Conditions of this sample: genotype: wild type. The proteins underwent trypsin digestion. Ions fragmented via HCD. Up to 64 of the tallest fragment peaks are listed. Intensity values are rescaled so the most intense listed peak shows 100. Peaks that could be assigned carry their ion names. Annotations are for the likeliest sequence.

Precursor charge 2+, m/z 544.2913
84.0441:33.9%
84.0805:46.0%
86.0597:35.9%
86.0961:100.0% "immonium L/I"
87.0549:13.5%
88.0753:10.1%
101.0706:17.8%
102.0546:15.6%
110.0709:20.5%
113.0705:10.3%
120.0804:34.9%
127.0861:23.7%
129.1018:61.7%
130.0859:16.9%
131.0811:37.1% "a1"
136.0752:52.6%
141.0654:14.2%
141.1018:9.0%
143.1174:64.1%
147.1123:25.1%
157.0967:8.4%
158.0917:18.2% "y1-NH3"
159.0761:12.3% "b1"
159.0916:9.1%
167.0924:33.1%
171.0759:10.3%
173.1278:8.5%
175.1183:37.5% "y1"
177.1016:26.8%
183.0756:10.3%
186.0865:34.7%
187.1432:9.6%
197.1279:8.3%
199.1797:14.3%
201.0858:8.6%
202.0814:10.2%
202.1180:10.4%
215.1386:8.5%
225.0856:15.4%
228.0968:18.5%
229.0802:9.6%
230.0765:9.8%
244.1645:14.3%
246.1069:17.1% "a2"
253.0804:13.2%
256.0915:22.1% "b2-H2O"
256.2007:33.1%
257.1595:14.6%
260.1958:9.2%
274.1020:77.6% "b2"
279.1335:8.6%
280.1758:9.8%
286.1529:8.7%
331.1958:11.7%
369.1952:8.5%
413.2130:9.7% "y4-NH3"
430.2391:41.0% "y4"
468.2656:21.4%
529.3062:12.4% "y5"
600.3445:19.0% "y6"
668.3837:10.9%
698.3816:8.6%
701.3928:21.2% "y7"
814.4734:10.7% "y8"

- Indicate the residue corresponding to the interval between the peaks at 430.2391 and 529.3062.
  The gap is 99.0671, which matches valine (V), residue mass 99.0684.

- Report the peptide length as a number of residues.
  Length: 10 residues.

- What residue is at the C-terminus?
  Arginine (R)

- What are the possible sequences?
  #1 (+57.02)-TDLTAVPASR (confidence 0.85)
#2 other (confidence 0.15)

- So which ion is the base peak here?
  mz=86.0961; ion=immonium L/I; description=the immonium ion of leucine or isoleucine

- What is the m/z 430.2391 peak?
  The peak at m/z 430.2391 belongs to y4, i.e. the last 4 residues (PASR), charge 1+.